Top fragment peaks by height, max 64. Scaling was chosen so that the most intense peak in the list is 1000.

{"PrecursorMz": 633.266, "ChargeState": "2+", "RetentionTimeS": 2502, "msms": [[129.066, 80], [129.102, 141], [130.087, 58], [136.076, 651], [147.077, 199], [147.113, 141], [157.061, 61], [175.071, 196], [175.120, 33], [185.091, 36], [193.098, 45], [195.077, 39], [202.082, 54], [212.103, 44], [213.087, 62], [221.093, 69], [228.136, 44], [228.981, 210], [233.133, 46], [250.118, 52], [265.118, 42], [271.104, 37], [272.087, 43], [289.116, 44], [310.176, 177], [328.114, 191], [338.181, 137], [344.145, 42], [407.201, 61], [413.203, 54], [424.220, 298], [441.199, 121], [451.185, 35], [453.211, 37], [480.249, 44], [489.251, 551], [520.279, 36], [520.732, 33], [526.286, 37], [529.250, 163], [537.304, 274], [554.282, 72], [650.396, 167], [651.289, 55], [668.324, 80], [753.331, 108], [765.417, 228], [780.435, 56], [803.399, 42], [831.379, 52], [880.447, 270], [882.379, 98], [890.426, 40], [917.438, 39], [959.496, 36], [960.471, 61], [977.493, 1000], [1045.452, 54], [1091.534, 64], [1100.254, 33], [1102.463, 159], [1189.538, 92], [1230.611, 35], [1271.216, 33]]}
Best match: YGYENWDYR
Certainty: very strong
Mods: none
Observed mass: 1264.517 Da
Order taken from the database: N5-W6
Peak identities: imm(Y) (136.076); y1 (175.120); a2 (193.098); b2 (221.093); y2 (338.181); y3 (453.211); y5 (753.331); y6 (882.379); y7 (1045.452); y8 (1102.463)

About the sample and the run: Conditions of this sample: organism: Metallosphaera javensis and Candidatus Micrarchaeota ARM-1; material: whole cells; treatment: co-culture with symbiont ARM-1. Digested with trypsin. Mass spectrometer: Orbitrap Exploris 480. Fragmentation method: HCD.